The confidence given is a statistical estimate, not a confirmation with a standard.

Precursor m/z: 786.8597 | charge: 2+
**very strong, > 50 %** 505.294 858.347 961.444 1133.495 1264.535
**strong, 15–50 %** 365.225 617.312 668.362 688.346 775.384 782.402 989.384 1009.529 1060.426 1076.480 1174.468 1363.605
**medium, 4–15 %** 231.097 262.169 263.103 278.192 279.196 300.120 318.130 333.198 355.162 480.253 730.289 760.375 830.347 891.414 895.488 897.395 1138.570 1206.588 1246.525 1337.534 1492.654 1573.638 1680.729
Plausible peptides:
1) GDFDENLNYPEQK(+4), probability 99%
Theoretical neutral mass: 1571.7042 Da
Precursor error: +0.4 ppm
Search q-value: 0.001
Source protein: Vacuolar protein sorting-associated protein 29 (VPS29, Q9UBQ0)
Location: 61-73
Observed mass: 1571.705 Da
Order not fixed by the main ion series: G1-D4, P10-E11, Q12-K13
Assigned peaks:
y2 279.196
y4 505.294
y5 668.362
y6 782.402
y7 895.488
y8 1009.529
y9 1138.570
y2-NH3 262.169

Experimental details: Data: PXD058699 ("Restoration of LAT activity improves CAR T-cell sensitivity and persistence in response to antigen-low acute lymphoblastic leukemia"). The origin of the sample is Homo sapiens. Proteolytic enzyme: trypsin. The instrument in this experiment was Q Exactive HF-X. These are deconvoluted peaks, so an ion of higher charge, the precursor included, can appear at its 1+ m/z.